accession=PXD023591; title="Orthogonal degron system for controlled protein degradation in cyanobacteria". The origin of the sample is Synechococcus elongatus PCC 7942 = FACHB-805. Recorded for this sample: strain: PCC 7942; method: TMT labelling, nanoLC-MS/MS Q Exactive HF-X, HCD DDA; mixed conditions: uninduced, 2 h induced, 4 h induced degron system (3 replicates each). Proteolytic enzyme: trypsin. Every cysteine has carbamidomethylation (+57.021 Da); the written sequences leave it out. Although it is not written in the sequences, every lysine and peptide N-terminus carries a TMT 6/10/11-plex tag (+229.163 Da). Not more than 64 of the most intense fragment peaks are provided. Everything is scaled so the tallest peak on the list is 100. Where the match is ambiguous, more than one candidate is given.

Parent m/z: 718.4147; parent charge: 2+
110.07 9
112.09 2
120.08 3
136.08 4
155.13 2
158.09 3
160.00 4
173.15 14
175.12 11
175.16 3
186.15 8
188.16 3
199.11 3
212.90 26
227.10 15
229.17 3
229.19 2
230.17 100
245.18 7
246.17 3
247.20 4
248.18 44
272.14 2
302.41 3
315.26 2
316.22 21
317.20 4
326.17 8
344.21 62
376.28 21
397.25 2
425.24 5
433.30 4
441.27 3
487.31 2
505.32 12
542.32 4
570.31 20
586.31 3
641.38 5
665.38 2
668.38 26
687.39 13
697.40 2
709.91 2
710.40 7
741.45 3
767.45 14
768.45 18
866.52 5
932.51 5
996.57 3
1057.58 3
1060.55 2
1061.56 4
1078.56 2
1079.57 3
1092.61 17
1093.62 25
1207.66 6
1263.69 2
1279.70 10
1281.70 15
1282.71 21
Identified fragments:
y(1) +K	376.28
y(2) +E	505.32
y(3) +Y	668.38
y(4) +V	767.45
y(5) +V	866.52
y(7) +PE	1092.61
b(1) +N	344.21
b(2) +P	441.27
b(3) +E	570.31
b(5) +VV	768.45
b(7) +YE	1060.55
y(2)-H2O	487.31
a(1)	316.22
a(3)	542.32
internal PEV	326.17
internal PEVV	425.24
Imm-Y	136.08
cleaved tag	230.17
Best match: NPEVVYEK
ID confidence: 99%
PTMs: only the fixed ones
Molecular formula: C60[13C]8H108N12[15N]2O19
Precursor mass error: +1.7 ppm
Intensity explained: 52%
Bonds covered: 7 of 7
From protein: Small ribosomal subunit protein bS1 (rpsA, P46228)
Organism: Synechococcus sp.
Order not shown by the fragments: none